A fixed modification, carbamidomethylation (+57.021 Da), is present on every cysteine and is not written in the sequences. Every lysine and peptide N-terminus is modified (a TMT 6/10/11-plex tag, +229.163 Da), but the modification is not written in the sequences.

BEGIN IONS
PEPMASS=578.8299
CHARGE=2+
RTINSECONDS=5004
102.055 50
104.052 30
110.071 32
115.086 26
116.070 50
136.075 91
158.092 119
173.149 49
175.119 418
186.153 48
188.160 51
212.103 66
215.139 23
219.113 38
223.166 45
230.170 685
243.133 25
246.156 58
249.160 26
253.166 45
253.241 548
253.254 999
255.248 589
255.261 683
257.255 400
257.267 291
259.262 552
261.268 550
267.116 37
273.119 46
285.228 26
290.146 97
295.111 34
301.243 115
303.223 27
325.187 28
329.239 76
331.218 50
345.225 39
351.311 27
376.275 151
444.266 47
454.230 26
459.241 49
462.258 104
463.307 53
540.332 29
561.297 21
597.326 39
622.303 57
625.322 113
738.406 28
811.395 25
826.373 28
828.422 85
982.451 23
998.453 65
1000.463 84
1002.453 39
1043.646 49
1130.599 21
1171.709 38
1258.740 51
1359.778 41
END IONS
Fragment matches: 230.170 [cleaved tag], 175.119 [y1], 158.092 [y1-NH3], 301.243 [a1], 828.422 [y7], 329.239 [b1], 246.156 [y2], 102.055 [immonium E], 540.332 [b3], 811.395 [y7-NH3]
Proposed peptide: VPNIEEAR, probability 90%
Formula: C47[13C]4H86N13[15N]O16
Error: +0.1 ppm
Backbone bonds with an ion: 4 of 7
Looks chimeric with: VDKLEQSEAVR (3+), giving 345.225 [y3], 444.266 [b2], 561.297 [y5], 1043.646 [b5], 1171.709 [b6], 1258.740 [b7]

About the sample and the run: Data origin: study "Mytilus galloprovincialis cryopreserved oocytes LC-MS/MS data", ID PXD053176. In terms of species, the sample is from Mytilus galloprovincialis. Digestion protease: trypsin. Tandem mass spectra were obtained on LTQ Orbitrap Elite.